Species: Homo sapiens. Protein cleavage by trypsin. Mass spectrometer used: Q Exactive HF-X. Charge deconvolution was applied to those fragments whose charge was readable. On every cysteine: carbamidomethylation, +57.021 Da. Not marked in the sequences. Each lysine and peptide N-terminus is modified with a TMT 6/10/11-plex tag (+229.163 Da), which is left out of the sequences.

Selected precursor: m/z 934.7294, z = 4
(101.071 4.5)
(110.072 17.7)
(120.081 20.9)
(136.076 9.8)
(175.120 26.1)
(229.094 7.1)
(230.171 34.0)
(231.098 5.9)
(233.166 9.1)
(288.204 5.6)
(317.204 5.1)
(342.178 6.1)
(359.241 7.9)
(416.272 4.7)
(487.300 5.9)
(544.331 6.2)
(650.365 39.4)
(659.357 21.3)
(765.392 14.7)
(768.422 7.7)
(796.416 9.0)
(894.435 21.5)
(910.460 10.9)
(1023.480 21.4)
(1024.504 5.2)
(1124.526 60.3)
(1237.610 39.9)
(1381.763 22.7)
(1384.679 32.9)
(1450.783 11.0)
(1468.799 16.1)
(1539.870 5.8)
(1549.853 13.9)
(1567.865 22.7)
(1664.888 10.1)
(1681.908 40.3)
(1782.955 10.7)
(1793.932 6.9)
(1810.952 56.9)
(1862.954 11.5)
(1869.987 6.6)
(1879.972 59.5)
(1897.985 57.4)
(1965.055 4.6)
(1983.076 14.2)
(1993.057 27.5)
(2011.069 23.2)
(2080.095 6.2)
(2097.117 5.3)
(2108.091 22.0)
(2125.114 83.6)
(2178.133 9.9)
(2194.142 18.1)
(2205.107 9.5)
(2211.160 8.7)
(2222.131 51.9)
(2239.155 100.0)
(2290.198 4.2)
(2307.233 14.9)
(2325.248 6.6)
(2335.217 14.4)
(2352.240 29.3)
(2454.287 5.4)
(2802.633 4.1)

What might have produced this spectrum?
SVQN(+0.98)HNNKSVNESLNNLFITEEDYQALR
Reliability: very high, 99%

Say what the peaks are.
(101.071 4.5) imm(Q)
(110.072 17.7) imm(H)
(120.081 20.9) imm(F)
(136.076 9.8) imm(Y)
(175.120 26.1) y1
(229.094 7.1) int NN
(230.171 34.0) intact tag
(231.098 5.9) int TE
(233.166 9.1) ?
(288.204 5.6) y2
(317.204 5.1) b1
(342.178 6.1) int LNN
(359.241 7.9) y3
(416.272 4.7) b2
(487.300 5.9) y4
(544.331 6.2) b3
(650.365 39.4) y5
(659.357 21.3) b4
(765.392 14.7) y6
(768.422 7.7) a5
(796.416 9.0) b5
(894.435 21.5) y7
(910.460 10.9) b6
(1023.480 21.4) y8
(1024.504 5.2) b7
(1124.526 60.3) y9
(1237.610 39.9) y10
(1381.763 22.7) b8
(1384.679 32.9) y11
(1450.783 11.0) b9-H2O
(1468.799 16.1) b9
(1539.870 5.8) a10
(1549.853 13.9) b10-H2O
(1567.865 22.7) b10
(1664.888 10.1) b11-NH3
(1681.908 40.3) b11
(1782.955 10.7) a12
(1793.932 6.9) b12-NH3
(1810.952 56.9) b12
(1862.954 11.5) ?
(1869.987 6.6) a13
(1879.972 59.5) b13-H2O
(1897.985 57.4) b13
(1965.055 4.6) ?
(1983.076 14.2) a14
(1993.057 27.5) b14-H2O
(2011.069 23.2) b14
(2080.095 6.2) ?
(2097.117 5.3) a15
(2108.091 22.0) b15-NH3
(2125.114 83.6) b15
(2178.133 9.9) ?
(2194.142 18.1) ?
(2205.107 9.5) ?
(2211.160 8.7) a16
(2222.131 51.9) b16-NH3
(2239.155 100.0) b16
(2290.198 4.2) ?
(2307.233 14.9) ?
(2325.248 6.6) ?
(2335.217 14.4) b17-NH3
(2352.240 29.3) b17
(2454.287 5.4) ?
(2802.633 4.1) ?

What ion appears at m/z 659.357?
Identity of m/z 659.357: b4 - the first 4 residues (SVQN), charge 1+.